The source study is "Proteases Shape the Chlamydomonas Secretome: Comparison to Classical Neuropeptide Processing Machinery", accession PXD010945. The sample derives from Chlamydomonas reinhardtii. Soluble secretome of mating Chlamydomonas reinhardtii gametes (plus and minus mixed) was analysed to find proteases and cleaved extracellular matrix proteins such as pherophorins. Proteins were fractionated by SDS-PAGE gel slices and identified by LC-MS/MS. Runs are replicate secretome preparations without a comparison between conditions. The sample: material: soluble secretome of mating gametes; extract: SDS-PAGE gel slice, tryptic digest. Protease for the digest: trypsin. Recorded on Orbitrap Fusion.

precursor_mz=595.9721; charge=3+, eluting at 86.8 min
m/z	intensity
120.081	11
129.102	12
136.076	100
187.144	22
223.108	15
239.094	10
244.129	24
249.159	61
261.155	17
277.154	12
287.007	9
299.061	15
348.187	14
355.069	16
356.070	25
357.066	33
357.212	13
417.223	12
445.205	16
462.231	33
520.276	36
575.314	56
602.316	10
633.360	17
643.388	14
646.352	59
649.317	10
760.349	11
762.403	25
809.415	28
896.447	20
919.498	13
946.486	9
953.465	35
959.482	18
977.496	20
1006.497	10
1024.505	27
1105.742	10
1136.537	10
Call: IYSGVLEAGSYALNSNK
Estimated confidence: 99%
Other candidates: none in contention
From protein: Elongation factor G, chloroplastic (CHLRE_02g076250v5, A0A2K3E076) | Protein positions: 409-425 | Species: Chlamydomonas reinhardtii
Interpreted peaks: 129.102 [y1-H2O], 136.076 [immonium Y], 223.108 [y4-NH3^2], 244.129 [y2-NH3], 249.159 [a2], 261.155 [y2], 277.154 [b2], 348.187 [y3], 357.212 [int. SGVL], 445.205 [y4-NH3], 462.231 [y4], 520.276 [b5], 575.314 [y5], 633.360 [b6], 646.352 [y6], 762.403 [b7], 809.415 [y7], 896.447 [y8], 953.465 [y9], 959.482 [b10-H2O], 977.496 [b10], 1006.497 [y10-H2O], 1024.505 [y10]